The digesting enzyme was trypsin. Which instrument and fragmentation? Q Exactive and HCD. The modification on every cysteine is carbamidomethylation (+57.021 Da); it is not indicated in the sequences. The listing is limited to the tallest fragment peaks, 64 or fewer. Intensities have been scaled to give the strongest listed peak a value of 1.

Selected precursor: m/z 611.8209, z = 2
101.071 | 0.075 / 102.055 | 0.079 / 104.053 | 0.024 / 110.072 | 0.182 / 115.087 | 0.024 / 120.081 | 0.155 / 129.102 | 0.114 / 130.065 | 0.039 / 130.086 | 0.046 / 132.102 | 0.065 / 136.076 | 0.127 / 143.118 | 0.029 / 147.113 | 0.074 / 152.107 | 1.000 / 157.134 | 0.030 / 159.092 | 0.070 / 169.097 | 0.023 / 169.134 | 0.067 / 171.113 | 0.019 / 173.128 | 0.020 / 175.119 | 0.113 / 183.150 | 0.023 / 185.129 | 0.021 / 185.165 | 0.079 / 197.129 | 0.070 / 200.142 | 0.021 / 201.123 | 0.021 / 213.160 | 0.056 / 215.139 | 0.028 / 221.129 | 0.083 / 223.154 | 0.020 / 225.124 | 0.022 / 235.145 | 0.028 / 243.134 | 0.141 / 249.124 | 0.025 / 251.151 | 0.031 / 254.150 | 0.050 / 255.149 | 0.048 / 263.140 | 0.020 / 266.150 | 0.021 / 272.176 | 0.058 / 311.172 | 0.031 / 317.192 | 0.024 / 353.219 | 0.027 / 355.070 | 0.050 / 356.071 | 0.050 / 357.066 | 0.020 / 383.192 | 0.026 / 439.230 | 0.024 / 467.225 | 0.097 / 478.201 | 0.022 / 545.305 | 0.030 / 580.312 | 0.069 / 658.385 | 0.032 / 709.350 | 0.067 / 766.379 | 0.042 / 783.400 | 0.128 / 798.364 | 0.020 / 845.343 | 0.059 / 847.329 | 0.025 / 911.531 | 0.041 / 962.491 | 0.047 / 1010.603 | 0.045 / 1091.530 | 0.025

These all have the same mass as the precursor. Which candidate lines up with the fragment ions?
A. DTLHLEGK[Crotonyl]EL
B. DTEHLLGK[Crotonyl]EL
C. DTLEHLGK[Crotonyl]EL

Candidate A, DTLHLEGK[Crotonyl]EL.

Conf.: 90%
Interpreted peaks: {"132.102": "y1", "467.225": "b4", "580.312": "b5", "709.350": "b6", "766.379": "b7", "962.491": "b8", "1091.530": "b9", "243.134": "y2-H2O", "545.305": "y9-H2O(2+)", "439.230": "a4", "102.055": "imm. E", "110.072": "imm. H"}